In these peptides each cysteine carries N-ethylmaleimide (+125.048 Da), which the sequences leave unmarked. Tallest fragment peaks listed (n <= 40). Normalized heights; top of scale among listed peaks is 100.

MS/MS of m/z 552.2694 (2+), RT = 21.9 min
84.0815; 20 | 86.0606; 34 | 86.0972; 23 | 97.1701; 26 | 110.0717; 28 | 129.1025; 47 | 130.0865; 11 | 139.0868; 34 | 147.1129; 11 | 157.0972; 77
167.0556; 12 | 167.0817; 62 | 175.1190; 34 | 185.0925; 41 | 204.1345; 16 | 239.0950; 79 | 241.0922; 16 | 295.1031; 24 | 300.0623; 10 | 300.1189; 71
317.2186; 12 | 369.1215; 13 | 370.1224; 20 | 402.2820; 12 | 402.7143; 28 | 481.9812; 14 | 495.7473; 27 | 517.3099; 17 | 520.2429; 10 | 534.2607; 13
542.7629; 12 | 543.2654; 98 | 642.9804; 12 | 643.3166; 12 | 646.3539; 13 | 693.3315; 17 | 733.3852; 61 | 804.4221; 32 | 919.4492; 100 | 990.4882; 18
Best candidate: [Acetyl]-AADASEDVKR (80%)
Ion assignments:
84.0815; 20 = immonium K-NH3 | 86.0606; 34 = a1+ | 86.0972; 23 = n/a | 97.1701; 26 = n/a | 110.0717; 28 = n/a | 129.1025; 47 = n/a | 130.0865; 11 = n/a | 139.0868; 34 = n/a | 147.1129; 11 = n/a | 157.0972; 77 = a2+
167.0556; 12 = n/a | 167.0817; 62 = b2-H2O+ | 175.1190; 34 = y1+ | 185.0925; 41 = b2+ | 204.1345; 16 = n/a | 239.0950; 79 = n/a | 241.0922; 16 = n/a | 295.1031; 24 = n/a | 300.0623; 10 = n/a | 300.1189; 71 = b3+
317.2186; 12 = n/a | 369.1215; 13 = n/a | 370.1224; 20 = n/a | 402.2820; 12 = y3+ | 402.7143; 28 = y7++ | 481.9812; 14 = n/a | 495.7473; 27 = y9++ | 517.3099; 17 = y4+ | 520.2429; 10 = n/a | 534.2607; 13 = n/a
542.7629; 12 = n/a | 543.2654; 98 = precursor-H2O++ | 642.9804; 12 = n/a | 643.3166; 12 = n/a | 646.3539; 13 = y5+ | 693.3315; 17 = n/a | 733.3852; 61 = y6+ | 804.4221; 32 = y7+ | 919.4492; 100 = y8+ | 990.4882; 18 = y9+

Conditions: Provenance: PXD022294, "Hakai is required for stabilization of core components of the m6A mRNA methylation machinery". Sample: Drosophila melanogaster. Experimental condition: strain: S2R+; material: cells; genotype: control knockdown (lacZ dsRNA). Digestion enzyme: trypsin. Recorded with HCD fragmentation (instrument: Q Exactive Plus).